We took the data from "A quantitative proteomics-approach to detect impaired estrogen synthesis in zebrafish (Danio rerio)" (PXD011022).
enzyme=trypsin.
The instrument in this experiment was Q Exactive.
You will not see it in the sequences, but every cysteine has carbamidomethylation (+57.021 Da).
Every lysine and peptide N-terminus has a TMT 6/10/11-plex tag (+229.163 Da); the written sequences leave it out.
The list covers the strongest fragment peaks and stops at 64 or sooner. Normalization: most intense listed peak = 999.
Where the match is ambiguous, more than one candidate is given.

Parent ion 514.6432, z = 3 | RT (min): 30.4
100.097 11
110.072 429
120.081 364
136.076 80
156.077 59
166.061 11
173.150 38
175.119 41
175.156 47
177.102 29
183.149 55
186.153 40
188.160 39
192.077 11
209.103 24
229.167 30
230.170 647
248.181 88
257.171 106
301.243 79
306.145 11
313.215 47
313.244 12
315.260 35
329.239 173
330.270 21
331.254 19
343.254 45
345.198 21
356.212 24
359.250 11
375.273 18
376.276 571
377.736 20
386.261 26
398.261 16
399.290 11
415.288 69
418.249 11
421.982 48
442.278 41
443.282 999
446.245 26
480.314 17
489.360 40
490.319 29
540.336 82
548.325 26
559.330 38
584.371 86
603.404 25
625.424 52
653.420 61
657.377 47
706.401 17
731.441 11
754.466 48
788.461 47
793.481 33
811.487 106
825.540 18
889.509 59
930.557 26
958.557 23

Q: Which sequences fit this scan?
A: {"VNPITGFAHK": 0.99}

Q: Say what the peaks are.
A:
mz,ion
443.28,b(2)
230.17,tag ion
376.28,y(1)
110.07,H immonium
120.08,F immonium
329.24,b(1)
257.17,y(2)(2+)
811.49,b(6)
584.37,y(3)
540.34,b(3)
301.24,a(1)
415.29,a(2)
653.42,b(4)
889.51,y(6)
625.42,a(4)
754.47,b(5)
788.46,y(5)
793.48,b(6)-H2O
930.56,a(7)
209.10,internal-AH
958.56,b(7)
306.15,internal-TGF
359.25,y(1)-NH3
731.44,y(4)